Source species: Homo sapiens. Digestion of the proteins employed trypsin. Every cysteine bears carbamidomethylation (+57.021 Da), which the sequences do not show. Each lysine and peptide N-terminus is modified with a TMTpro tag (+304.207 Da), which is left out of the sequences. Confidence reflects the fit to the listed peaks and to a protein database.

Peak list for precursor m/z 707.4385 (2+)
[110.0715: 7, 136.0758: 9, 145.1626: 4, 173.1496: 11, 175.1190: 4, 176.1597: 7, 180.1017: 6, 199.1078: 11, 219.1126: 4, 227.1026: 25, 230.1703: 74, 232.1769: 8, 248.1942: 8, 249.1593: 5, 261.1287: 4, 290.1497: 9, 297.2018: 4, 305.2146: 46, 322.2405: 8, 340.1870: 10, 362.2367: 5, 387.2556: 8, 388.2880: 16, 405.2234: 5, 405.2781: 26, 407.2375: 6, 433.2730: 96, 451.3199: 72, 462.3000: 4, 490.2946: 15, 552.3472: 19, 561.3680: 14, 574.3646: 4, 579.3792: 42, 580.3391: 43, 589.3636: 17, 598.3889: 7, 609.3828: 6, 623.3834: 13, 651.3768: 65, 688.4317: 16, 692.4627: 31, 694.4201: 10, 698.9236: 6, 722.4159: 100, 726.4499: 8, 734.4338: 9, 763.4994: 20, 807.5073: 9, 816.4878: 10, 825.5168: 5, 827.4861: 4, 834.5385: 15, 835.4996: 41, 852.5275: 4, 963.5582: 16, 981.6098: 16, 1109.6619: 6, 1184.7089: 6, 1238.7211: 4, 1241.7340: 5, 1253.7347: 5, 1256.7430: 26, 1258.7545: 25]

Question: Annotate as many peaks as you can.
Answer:
int. FA	219.1126
int. FAA	290.1497
whole tag	305.2146
a1	405.2781
b1	433.2730
y1	451.3199
a2	552.3472
y2-H2O	561.3680
y2	579.3792
b2	580.3391
a3	623.3834
b3	651.3768
y3	692.4627
a4	694.4201
precursor-NH3++	698.9236
b4	722.4159
y4	763.4994
a5	807.5073
y5	834.5385
b5	835.4996
b6	963.5582
y6	981.6098

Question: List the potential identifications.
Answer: QFAAIQK (secure)